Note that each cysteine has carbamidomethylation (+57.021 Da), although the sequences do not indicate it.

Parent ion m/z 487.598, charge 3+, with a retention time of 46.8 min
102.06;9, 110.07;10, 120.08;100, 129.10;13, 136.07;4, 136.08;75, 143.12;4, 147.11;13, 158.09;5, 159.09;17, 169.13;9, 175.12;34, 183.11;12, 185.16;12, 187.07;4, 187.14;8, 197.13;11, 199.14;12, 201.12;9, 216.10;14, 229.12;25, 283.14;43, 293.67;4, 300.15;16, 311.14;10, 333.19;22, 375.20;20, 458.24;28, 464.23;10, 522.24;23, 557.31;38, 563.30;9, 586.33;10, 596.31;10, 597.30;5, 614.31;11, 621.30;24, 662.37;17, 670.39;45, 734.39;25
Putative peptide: LDAVNTLLVM[Oxidation]AER [high, 99%]
Molecular formula: C62H109N17O21S
Calculated monoisotopic mass: 1459.7705 Da
Matched intensity: 42%
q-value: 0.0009
Protein: Myoferlin (Myof, Q69ZN7)
Residues: 641-653
Taxon: Mus musculus
Labelled peaks:
102.06;9 (Imm-E), 110.07;10 (n/a), 120.08;100 (n/a), 129.10;13 (n/a), 136.07;4 (n/a), 136.08;75 (n/a), 143.12;4 (n/a), 147.11;13 (n/a), 158.09;5 (y1-NH3), 159.09;17 (n/a), 169.13;9 (n/a), 175.12;34 (y1), 183.11;12 (n/a), 185.16;12 (n/a), 187.07;4 (n/a), 187.14;8 (n/a), 197.13;11 (n/a), 199.14;12 (n/a), 201.12;9 (a2), 216.10;14 (n/a), 229.12;25 (b2), 283.14;43 (n/a), 293.67;4 (n/a), 300.15;16 (b3), 311.14;10 (n/a), 333.19;22 (n/a), 375.20;20 (y3), 458.24;28 (y4-CH4SO), 464.23;10 (n/a), 522.24;23 (y4), 557.31;38 (y5-CH4SO), 563.30;9 (n/a), 586.33;10 (n/a), 596.31;10 (b6-H2O), 597.30;5 (b6-NH3), 614.31;11 (b6), 621.30;24 (y5), 662.37;17 (n/a), 670.39;45 (y6-CH4SO), 734.39;25 (y6)

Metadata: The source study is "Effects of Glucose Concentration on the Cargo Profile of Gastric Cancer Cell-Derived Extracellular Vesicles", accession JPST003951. The sample analysed here came from Mus musculus. Sample conditions: strain: GAN-KP gastric cancer cells; material: extracellular vesicles from conditioned medium. Digestion was done with trypsin. Instrument of acquisition: Q Exactive.